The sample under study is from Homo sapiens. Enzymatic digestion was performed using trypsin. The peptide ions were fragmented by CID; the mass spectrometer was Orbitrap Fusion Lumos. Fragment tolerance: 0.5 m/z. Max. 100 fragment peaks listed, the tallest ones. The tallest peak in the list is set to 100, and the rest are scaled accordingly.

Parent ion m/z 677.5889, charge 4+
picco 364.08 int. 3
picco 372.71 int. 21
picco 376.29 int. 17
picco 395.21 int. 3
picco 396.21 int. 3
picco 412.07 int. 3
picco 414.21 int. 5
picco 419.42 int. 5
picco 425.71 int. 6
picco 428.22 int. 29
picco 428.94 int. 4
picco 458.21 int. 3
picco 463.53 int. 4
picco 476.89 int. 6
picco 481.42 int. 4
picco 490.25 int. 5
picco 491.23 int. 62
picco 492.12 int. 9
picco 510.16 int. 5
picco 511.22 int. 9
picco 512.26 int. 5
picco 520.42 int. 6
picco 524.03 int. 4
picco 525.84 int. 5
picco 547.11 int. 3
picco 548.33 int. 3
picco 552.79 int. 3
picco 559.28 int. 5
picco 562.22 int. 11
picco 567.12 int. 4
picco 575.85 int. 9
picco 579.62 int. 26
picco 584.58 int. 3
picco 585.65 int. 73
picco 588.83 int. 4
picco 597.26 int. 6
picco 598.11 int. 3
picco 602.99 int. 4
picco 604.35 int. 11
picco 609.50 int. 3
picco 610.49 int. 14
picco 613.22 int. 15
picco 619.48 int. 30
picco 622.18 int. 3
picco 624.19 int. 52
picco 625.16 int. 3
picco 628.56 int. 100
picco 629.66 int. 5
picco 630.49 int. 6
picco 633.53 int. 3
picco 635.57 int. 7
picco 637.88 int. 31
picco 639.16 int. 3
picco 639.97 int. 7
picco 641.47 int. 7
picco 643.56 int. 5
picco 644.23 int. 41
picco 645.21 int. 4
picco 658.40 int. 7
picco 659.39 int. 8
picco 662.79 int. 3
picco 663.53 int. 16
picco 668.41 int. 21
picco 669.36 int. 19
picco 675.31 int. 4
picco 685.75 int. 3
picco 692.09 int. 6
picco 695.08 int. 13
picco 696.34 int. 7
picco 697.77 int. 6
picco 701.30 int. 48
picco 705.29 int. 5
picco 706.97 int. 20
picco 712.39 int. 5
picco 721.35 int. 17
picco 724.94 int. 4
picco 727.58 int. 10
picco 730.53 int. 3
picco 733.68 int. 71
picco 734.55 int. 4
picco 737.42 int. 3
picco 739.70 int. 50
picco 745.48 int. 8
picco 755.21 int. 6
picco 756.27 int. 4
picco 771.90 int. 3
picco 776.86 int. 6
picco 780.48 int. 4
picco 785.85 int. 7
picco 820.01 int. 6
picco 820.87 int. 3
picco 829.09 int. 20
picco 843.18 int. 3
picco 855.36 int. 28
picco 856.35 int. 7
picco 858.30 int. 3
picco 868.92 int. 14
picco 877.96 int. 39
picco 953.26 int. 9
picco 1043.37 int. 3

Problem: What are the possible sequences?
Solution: [+229.1629]-VETVS[+79.9663]QPSES[+79.9663]PK[+229.1629]DTIDK[+229.1629] (confidence 95%)

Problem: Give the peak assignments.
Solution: y12(3+) (628.56), y11(3+) (585.65), y2 (491.23), y11(2+) (877.96), y7(2+) (637.88), b6-H3PO4 (855.36), b10-H3PO4(2+) (668.41), y8(2+) (721.35), y1 (376.29), y11-H2O(2+) (868.92), y3 (604.35), b13-H3PO4(2+) or b6 (953.26), y2 iso1 (492.12), b6-H3PO4 iso1 (856.35), b4 (658.40), b3 (559.28), b2 (458.21)